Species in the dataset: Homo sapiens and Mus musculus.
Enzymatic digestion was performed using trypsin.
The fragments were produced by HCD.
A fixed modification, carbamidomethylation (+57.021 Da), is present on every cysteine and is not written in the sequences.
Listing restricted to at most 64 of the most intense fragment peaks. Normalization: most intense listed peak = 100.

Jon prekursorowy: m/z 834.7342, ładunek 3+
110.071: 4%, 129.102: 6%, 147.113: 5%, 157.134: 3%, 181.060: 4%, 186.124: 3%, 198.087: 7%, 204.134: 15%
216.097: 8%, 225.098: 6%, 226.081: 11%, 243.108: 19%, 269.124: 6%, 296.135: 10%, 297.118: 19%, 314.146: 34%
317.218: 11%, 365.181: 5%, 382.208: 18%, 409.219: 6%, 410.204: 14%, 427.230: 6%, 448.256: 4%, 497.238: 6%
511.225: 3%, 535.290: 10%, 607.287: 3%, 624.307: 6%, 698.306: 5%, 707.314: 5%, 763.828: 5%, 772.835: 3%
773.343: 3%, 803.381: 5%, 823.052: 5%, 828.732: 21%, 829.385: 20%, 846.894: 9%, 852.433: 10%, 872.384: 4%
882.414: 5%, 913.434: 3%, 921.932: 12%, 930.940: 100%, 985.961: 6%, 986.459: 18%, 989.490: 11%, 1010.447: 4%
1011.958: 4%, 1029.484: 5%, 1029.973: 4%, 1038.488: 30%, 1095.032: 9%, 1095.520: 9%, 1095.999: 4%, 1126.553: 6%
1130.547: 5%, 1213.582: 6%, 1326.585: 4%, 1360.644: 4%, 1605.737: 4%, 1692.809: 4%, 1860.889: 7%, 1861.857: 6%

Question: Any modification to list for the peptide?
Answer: Negative.

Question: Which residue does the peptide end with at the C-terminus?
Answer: Residue: lysine (K).

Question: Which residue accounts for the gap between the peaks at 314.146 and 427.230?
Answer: Spacing 113.084 -> leucine or isoleucine (L/I), residue mass 113.084.

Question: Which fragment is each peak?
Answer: 147.113 y(1) +K, 204.134 y(2) +G, 317.218 y(3) +L, 448.256 y(4) +M, 535.290 y(5) +S, 852.433 y(8) +SMV, 989.490 y(9) +H, 1126.553 y(10) +H, 1213.582 y(11) +S, 1360.644 y(12) +F, 1605.737 y(15) +GST, 803.381 y(15)++, 846.894 y(16)++ +S, 882.414 y(17)++ +A, 1860.889 y(18) +P, 930.940 y(18)++, 1038.488 y(20)++ +SQ, 1095.032 y(21)++ +I, 1130.547 y(22)++ +A, 243.108 b(2) +QN, 314.146 b(3) +A, 427.230 b(4) +I, 129.102 y(1)-H2O, 186.124 y(2)-H2O, 921.932 y(18)-H2O++, 985.961 y(19)-H2O++, 986.459 y(19)-NH3++, 1029.484 y(20)-H2O++, 1029.973 y(20)-NH3++, 225.098 b(2)-H2O, 226.081 b(2)-NH3, 296.135 b(3)-H2O, 297.118 b(3)-NH3, 409.219 b(4)-H2O, 410.204 b(4)-NH3, 497.238 b(5)-NH3, 624.307 b(6)-H2O, 828.732 precursor-H2O+++, 198.087 int(SQ-H2O), 216.097 int(SQ), 110.071 imm(H)

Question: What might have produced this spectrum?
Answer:
1. QNAISQPASGSTFSHHSMVSMLGK - almost certain

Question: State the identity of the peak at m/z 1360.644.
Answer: Ion y(12) is the peak at m/z 1360.644: the last 12 residues (FSHHSMVSMLGK), charge 1+.

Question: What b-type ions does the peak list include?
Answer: b2, b3 and b4.